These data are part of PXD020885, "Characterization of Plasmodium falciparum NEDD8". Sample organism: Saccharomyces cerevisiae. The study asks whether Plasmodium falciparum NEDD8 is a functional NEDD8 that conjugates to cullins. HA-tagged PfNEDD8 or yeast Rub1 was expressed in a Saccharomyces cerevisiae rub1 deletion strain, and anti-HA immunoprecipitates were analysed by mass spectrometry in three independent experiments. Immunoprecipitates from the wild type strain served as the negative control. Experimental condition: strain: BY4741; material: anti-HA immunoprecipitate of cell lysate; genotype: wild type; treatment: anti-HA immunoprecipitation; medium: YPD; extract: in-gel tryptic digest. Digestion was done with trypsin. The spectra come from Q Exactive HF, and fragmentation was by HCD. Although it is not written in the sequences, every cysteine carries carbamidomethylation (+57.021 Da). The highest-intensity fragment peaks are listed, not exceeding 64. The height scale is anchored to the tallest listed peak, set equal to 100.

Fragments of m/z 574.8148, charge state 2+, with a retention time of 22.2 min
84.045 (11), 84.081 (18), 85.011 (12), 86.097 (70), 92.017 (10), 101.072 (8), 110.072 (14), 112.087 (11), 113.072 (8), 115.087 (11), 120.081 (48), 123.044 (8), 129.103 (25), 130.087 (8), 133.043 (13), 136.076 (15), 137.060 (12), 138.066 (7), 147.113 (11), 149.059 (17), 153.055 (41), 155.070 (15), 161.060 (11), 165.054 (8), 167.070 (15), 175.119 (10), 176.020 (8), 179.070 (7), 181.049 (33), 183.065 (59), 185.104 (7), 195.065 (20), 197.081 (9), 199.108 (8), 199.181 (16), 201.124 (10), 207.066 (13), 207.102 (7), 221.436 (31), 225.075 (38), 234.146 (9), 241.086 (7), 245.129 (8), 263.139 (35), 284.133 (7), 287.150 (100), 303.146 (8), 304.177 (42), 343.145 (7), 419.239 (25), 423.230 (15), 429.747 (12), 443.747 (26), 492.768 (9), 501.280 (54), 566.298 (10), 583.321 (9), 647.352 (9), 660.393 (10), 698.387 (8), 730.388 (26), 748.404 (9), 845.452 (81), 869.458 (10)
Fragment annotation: 263.139: y2 +PF, 419.239: y3 +R, 647.352: y5 +ID, 748.404: y6 +T, 845.452: y7 +P, 423.230: y7++, 501.280: y8++ +R, 304.177: b2 +FR, 730.388: b6, 443.747: b7++ +R, 245.129: y2-H2O, 492.768: y8-NH3++, 287.150: b2-NH3, 869.458: b7-NH3, 566.298: parent-NH3++, 199.108: int. PT, 583.321: int. PTIDR, 86.097: L/I immonium, 112.087: R-NH3 immonium, 120.081: F immonium
Match: FRPTIDRPF 0.99
Molecular formula: C54H81N15O13; Monoisotopic mass: 1147.6138 Da; Error: +1.1 ppm; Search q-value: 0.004; From protein: Fatty acid elongase 1 (ELO1, P39540); Neutral mass: 1147.615 Da; Specificity: one end was not made by the enzyme